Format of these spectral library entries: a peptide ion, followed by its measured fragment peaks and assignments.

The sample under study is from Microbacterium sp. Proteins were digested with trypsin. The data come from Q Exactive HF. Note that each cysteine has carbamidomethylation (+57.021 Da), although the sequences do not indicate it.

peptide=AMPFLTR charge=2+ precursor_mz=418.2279
"70.066","100" "imm P"; "127.087","88"; "173.129","21"
"174.621","20"; "175.090","31" "a2"; "279.892","22"
"317.192","27" "y5 2+"; "340.949","20"; "346.309","21"
"389.250","29" "y3"; "536.320","67" "y4"; "633.375","88" "y5"
Conf.: very strong, 99%